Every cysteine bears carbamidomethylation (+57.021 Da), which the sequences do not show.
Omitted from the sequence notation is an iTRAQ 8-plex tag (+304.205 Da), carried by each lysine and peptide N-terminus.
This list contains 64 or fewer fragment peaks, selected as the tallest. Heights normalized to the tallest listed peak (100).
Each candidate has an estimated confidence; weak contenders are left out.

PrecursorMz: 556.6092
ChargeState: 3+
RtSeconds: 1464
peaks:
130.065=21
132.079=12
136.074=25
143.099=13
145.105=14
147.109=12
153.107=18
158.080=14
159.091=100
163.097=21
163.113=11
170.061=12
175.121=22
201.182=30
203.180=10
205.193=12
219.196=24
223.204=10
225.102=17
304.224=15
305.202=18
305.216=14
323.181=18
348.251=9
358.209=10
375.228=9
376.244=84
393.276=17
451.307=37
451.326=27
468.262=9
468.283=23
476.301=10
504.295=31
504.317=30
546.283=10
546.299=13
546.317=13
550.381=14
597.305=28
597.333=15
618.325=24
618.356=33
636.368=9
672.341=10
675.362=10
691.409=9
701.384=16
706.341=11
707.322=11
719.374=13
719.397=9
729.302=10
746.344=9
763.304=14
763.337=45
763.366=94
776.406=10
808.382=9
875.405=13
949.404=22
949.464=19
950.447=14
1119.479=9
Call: AQNTWGCGNSLR (99%)
Formula: C62[13C]7H110N23[15N]O22S | Calculated mass: 1666.8152 Da | Mass error: -5.7 ppm | Matched intensity: 31% | Source protein: Lamin A/C (LMNA, A0ABI7X951) | Position in protein: 516-527 | Neutral mass: 1666.806 Da | Order not fixed by the main ion series: G8-N9, S10-L11
Matched peaks:
159.09 → immonium W
175.12 → y1
348.25 → a1
358.21 → y3-NH3
375.23 → y3
376.24 → b1
504.32 → b2
546.30 → y5
618.36 → b3
701.38 → b4-H2O
706.34 → y6
719.40 → b4
763.34 → y7

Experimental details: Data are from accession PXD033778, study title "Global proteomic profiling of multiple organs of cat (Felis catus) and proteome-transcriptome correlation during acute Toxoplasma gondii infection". Origin (species): Felis catus. Cats were orally infected with Toxoplasma gondii PRU cysts or given PBS, and six organs were harvested on day 7 post-infection. iTRAQ 8-plex proteomics compared infected and control cats in each organ. Conditions of this sample: time: 7 days post-infection. Protease used: trypsin. Data acquired on TripleTOF 5600.